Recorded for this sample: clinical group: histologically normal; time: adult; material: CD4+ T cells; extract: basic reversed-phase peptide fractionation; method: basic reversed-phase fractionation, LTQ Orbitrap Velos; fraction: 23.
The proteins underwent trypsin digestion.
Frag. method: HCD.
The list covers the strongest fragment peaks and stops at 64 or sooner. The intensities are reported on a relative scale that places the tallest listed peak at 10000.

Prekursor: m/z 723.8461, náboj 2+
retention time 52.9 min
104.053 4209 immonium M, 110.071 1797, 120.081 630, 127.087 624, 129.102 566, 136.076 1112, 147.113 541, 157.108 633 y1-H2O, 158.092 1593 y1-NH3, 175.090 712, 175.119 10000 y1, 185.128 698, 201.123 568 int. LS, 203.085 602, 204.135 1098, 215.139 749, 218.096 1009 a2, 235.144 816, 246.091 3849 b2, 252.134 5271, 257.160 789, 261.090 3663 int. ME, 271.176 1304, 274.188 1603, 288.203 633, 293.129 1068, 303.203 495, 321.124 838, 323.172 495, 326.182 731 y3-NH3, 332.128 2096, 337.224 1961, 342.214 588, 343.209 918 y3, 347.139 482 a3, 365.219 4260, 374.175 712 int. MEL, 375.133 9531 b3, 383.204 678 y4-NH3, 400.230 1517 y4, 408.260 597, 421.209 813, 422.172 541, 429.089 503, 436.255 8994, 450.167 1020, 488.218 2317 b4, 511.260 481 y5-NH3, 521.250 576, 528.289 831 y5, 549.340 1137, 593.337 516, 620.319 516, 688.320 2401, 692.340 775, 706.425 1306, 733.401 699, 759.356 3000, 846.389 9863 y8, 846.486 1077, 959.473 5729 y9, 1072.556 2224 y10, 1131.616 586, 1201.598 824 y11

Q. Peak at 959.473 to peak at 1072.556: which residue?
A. That is a gap of 113.083, so it matches leucine or isoleucine (L/I) (residue mass 113.084).

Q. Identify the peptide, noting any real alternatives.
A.
  [Carbamyl]-AMELLSAC[Carbamidomethyl]QGPAR | confident, 99%